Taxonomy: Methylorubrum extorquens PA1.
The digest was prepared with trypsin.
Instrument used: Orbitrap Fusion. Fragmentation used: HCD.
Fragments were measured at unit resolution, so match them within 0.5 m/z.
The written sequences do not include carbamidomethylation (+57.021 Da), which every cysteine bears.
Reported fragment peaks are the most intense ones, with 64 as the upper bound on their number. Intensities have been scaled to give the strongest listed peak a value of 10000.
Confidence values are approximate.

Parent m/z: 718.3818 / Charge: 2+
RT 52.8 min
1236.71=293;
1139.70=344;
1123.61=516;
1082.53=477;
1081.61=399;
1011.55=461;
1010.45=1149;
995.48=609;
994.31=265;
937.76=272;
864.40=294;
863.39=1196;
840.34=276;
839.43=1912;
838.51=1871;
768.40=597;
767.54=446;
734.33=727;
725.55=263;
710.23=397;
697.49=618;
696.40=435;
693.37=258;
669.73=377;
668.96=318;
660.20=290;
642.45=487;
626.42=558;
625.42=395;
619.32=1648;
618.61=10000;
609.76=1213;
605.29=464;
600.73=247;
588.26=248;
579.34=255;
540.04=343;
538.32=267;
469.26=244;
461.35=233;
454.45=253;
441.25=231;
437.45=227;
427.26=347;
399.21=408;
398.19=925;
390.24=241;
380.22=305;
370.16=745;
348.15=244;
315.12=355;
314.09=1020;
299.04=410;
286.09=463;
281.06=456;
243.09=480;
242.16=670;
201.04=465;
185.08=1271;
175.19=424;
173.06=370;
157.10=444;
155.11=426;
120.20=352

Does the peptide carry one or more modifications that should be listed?
No reportable modification.

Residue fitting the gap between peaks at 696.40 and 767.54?
The gap amounts to 71.14; the matching residue is alanine (A) at residue mass 71.04.

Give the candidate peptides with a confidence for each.
- VTPGSGVAAASSYLR (almost certain)

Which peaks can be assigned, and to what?
ion	m/z
y1-H2O	157.10
a2	173.06
y1	175.19
b2	201.04
y4	538.32
y13-H2O 2+ or y13-NH3 2+	609.76
y13 2+	618.61
y5	625.42
y6	696.40
y7	767.54
y8	838.51
y11	1081.61

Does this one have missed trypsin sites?
No site was missed.

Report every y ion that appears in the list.
y1, y4, y5, y6, y7, y8, y11 and y13.

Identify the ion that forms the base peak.
That's y13 2+ at m/z 618.61, in other words the last 13 residues (PGSGVAAASSYLR), charge 2+.

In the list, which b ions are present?
b2.